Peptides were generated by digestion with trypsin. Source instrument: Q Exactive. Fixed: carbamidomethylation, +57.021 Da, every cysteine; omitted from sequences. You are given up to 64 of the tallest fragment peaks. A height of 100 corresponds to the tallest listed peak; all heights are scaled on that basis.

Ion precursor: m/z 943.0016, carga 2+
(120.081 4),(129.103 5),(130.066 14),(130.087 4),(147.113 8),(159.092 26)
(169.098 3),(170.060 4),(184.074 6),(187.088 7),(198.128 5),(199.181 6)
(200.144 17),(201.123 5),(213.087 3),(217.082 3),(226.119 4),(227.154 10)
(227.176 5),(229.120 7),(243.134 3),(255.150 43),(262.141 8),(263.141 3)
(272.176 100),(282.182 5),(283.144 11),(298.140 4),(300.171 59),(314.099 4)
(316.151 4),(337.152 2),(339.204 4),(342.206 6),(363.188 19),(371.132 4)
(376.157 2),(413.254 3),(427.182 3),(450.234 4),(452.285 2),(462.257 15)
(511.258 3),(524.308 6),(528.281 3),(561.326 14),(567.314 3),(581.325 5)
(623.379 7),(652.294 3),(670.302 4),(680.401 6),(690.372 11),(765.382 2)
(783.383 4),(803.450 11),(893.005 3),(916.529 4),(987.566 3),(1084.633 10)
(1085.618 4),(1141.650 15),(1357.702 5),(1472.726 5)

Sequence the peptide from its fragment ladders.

The precursor, m/z 943.0016 with charge state 2+, has neutral mass 1883.989 Da.

We read the y series from the C-terminus, starting from water plus a proton (19.018):
y1 147.113: +128.095 = K
y2 262.141: +115.028 = D
y3 363.188: +101.047 = T
y4 462.257: +99.069 = V
y5 561.326: +99.069 = V
y6 690.372: +129.046 = E
y7 803.450: +113.078 = L/I
y8 916.529: +113.079 = L/I
y9 987.566: +71.037 = A
y10 1084.633: +97.067 = P
y11 1141.650: +57.017 = G
From the final y ion to the full peptide (MH+): 743.35 = residues not identified by this step

b ions: N-terminus first, starting mass one proton (1.007):
b2 300.171: +299.164 = maybe L/I + W; order not shown
b3 413.254: +113.083 = L/I
b4 528.281: +115.027 = D

Given the precursor mass, the b ion at 528.281 and the y ion at 1141.650 break bonds that are 216.07 apart: maybe D + T, or E + S; order not shown

That gives (299.164 Da)LD(216.07 Da)GPALLEVVTDK; these steps do not settle the rest. Mass does not tell L from I, so L stands for either.

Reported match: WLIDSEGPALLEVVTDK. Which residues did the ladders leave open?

- WL: calculated 299.163, observed 299.164
- SE: calculated 216.075, observed 216.07
Total: 1883.988 Da calculated, 1883.989 Da from the precursor.

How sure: 0.99
Assigned peaks: 129.103 -> y1-H2O; 130.087 -> y1-NH3; 147.113 -> y1; 159.092 -> W immonium; 169.098 -> int PA; 199.181 -> int LI-CO; 201.123 -> int VT; 217.082 -> int SE; 226.119 -> int GPA; 227.176 -> int LI; 229.120 -> int ID; 243.134 -> int LE; 262.141 -> y2; 272.176 -> a2; 282.182 -> int PAL; 298.140 -> int IDS-H2O; 300.171 -> b2; 316.151 -> int IDS; 339.204 -> int GPAL; 363.188 -> y3; 413.254 -> b3; 462.257 -> y4; 524.308 -> int PALLE; 528.281 -> b4; 561.326 -> y5; 623.379 -> int PALLEV; 690.372 -> y6; 803.450 -> y7; 916.529 -> y8; 987.566 -> y9; 1084.633 -> y10; 1141.650 -> y11; 1357.702 -> y13; 1472.726 -> y14